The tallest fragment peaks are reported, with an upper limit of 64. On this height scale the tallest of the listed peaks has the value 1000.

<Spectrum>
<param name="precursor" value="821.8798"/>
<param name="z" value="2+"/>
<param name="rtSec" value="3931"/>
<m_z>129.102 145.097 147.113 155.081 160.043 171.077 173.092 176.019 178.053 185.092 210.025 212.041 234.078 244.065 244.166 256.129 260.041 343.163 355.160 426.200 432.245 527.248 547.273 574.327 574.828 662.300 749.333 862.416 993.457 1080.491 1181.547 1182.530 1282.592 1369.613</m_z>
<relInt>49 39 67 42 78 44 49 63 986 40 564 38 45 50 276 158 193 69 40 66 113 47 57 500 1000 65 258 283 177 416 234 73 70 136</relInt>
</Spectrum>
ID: ATTSTTSMLSDDSTPK
Assignment confidence: high, 99%
Theoretical neutral mass: 1641.7403 Da
Mass error: +2.9 ppm
Share of listed intensity explained: 40%
Backbone bonds with an ion: 13 of 15
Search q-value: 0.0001
Species: Arabidopsis thaliana
Residues the ladder does not order: A1-T2, S13-T14
Peaks accounted for:
129.10 → y1-H2O
145.10 → a2
147.11 → y1
155.08 → b2-H2O
173.09 → b2
244.17 → y2
256.13 → b3-H2O
343.16 → b4-H2O
432.25 → y4
547.27 → y5
662.30 → y6
749.33 → y7
862.42 → y8
993.46 → y9
1080.49 → y10
1181.55 → y11
1282.59 → y12
1369.61 → y13

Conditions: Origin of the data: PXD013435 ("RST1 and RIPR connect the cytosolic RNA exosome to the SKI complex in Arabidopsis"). Taxonomy: Arabidopsis thaliana. Sample details: strain: Col-0; material: flower buds. Digestion protease: trypsin. MS/MS acquired on Q Exactive.